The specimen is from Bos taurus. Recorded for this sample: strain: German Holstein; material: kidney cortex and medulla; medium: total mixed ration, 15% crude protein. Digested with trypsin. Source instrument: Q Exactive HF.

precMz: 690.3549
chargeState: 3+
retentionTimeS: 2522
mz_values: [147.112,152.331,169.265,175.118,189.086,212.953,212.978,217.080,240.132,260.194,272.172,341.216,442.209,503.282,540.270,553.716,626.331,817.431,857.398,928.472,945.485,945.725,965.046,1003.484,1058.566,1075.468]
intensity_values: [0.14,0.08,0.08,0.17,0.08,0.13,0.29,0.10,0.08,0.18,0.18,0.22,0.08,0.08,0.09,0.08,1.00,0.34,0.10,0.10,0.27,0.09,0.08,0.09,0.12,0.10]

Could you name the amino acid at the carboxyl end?
K, lysine.

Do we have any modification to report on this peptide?
Yes, report cyclisation to pyroglutamate on the N-terminus.

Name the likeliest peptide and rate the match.
[Gln->pyro-Glu]-QKEKEEQQLQSNINELK, probability 99%

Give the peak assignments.
147.112 = y1; 240.132 = b2; 260.194 = y2; 442.209 = b7^2; 503.282 = y4; 817.431 = y7; 928.472 = y8-17; 945.485 = y8; 1058.566 = y9

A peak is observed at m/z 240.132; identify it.
m/z 240.132 is due to b2, that is, the first 2 residues (QK), charge 1+.

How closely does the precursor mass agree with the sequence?
The deviation from the calculated m/z of 690.3552 is -0.4 ppm.